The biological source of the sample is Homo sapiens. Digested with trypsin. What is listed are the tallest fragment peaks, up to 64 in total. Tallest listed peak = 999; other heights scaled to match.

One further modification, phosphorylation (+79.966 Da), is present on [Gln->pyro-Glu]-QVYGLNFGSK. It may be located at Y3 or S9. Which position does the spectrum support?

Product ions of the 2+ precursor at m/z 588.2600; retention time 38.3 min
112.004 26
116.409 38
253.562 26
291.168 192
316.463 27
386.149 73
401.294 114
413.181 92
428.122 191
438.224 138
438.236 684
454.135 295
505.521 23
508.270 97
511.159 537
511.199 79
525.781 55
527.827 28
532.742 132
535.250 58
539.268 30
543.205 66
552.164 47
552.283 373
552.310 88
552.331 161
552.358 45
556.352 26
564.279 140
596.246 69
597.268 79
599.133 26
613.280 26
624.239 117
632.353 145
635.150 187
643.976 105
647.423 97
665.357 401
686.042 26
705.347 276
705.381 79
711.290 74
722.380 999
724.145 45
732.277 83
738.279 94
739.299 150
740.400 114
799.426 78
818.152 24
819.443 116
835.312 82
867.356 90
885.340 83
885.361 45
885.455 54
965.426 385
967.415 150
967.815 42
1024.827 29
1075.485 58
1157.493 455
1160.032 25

Result: site Y3, [Gln->pyro-Glu]-QVY[Phospho]GLNFGSK. y4+ at 438.236, b4+ at 511.159 and y7+ at 722.380 will fit Y3 but will not fit S9.

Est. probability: 99%
Matched peaks: 291.168 = y3+; 438.236 = y4+; 454.135 = b3+; 511.159 = b4+; 532.742 = y9++; 535.250 = y5-NH3+; 539.268 = parent-H3PO4++; 552.283 = y5+; 596.246 = a5+; 624.239 = b5+; 665.357 = y6+; 705.347 = y7-NH3+; 722.380 = y7+; 738.279 = b6+; 867.356 = b7-H2O+; 885.361 = b7+; 965.426 = y8+